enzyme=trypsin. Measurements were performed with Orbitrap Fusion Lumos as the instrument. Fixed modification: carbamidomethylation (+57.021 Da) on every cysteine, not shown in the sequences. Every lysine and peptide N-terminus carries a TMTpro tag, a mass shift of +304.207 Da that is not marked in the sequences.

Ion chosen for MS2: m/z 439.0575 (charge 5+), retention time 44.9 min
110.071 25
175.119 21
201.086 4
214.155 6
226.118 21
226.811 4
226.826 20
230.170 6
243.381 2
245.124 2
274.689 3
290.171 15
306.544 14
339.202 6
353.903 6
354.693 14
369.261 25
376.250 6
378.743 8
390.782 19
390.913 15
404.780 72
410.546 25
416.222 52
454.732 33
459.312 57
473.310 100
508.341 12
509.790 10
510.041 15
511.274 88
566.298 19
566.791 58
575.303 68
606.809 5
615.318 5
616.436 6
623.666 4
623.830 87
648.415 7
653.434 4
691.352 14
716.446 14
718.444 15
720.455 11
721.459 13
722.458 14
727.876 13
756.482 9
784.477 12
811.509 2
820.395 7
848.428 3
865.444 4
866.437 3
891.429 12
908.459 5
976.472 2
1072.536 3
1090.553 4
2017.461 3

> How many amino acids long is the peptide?
13 residues long.

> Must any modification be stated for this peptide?
Nope.

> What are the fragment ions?
175.12 y1
290.17 y4^2
354.69 y5^2
908.46 y7
454.73 y7^2
511.27 y8^2
575.30 y9^2
623.83 y10^2
416.22 y10^3
727.88 y12^2
369.26 b1^2
404.78 b2^2
473.31 b3^2
390.91 b5^3
691.35 y5-17
820.40 y6-17
891.43 y7-17
566.30 y9-18^2
566.79 y9-17^2
615.32 y10-17^2
201.09 int AE
226.12 int PQ
339.20 int PQL
110.07 imm H

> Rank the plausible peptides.
KAHPQLAEEFTRR (almost certain, 99%)

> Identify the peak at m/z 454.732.
The peak at m/z 454.732 is y7^2: the last 7 residues (AEEFTRR), charge 2+.

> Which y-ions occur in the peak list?
y1, y4, y5, y7, y8, y9, y10 and y12.